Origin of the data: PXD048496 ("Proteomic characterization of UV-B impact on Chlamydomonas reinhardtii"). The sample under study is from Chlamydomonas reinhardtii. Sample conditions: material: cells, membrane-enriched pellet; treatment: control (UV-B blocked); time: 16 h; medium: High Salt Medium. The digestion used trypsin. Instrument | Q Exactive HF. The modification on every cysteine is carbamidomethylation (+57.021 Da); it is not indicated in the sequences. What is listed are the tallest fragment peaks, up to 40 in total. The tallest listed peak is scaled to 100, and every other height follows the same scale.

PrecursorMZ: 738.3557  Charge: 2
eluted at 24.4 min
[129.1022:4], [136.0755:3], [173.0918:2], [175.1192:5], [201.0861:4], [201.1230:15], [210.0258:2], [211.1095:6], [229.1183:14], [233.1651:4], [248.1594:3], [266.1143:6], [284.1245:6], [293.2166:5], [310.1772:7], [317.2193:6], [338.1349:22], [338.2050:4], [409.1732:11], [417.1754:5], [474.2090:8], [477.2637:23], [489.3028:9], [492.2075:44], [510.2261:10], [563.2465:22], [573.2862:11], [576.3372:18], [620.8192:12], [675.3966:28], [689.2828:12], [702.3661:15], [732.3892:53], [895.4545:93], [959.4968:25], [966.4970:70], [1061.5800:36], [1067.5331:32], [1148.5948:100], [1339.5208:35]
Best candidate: [Gln->pyro-Glu]-QPEATAYGGEATGIK (prob. 99%)
Mods: cyclisation to pyroglutamate on the N-terminus
Theoretical neutral mass: 1474.6940 Da
Precursor mass error: +1.9 ppm
Intensity explained: 49%
Bonds covered: 7 of 14
Protein match: Sas10 C-terminal domain-containing protein (CHLRE_09g394399v5, A0A2K3DEF5)
Protein positions: 769-783
Marked peaks: y1-H2O 129.1022, imm Y 136.0755, int(AT) 173.0918, int(EA) 201.0861, y3 317.2193, b3 338.1349, b4 409.1732, y5 489.3028, b5-H2O 492.2075, b5 510.2261, b6-H2O 563.2465, y8 732.3892, y9 895.4545, y10 966.4970, y11 1067.5331